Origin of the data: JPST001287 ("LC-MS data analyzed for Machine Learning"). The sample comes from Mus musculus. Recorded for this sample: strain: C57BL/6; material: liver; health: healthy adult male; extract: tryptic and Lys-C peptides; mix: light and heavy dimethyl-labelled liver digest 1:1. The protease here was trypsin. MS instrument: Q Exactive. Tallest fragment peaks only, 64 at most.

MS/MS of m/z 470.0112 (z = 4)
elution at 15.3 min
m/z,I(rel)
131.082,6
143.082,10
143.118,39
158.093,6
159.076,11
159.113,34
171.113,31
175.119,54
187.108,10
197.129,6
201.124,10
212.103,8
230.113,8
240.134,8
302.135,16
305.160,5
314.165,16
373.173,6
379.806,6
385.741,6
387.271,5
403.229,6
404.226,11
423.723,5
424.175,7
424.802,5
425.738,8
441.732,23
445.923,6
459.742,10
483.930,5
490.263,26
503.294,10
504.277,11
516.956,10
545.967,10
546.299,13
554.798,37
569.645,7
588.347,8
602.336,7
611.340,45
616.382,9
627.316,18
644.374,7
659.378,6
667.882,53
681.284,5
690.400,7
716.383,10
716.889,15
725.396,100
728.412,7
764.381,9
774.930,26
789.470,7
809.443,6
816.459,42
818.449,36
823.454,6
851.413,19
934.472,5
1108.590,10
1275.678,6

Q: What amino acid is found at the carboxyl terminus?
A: Arginine, written R.

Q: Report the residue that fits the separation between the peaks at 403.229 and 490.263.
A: The residue matching the gap of 87.034 is serine (S), residue mass 87.032.

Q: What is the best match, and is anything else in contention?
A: VAASVDLITK[Dimethyl]SHHSLDR
ID confidence: 0.90

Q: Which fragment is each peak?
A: 175.119: y(1), 403.229: y(3), 490.263: y(4), 314.165: y(5)^2, 764.381: y(6), 851.413: y(7), 504.277: y(8)^2, 1108.590: y(9), 554.798: y(9)^2, 611.340: y(10)^2, 667.882: y(11)^2, 725.396: y(12)^2, 483.930: y(12)^3, 774.930: y(13)^2, 516.956: y(13)^3, 818.449: y(14)^2, 545.967: y(14)^3, 569.645: y(15)^3, 171.113: b(2), 158.093: y(1)-NH3, 305.160: y(5)-H2O^2, 602.336: y(10)-H2O^2, 716.889: y(12)-NH3^2, 809.443: y(14)-H2O^2, 143.118: a(2), 131.082: int(AS-CO), 143.082: int(AA), 159.076: int(AS), 159.113: int(SV-CO), 187.108: int(SV), 201.124: int(SL), 212.103: int(AAS-H2O), 230.113: int(AAS), 302.135: int(SVD), 373.173: int(ASVD), 546.299: y(14)^3 iso1

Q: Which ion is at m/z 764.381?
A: m/z 764.381 is due to y(6), that is, the last 6 residues (HHSLDR), charge 1+.

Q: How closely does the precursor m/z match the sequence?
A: Calculated m/z: 470.0114; error: -0.5 ppm.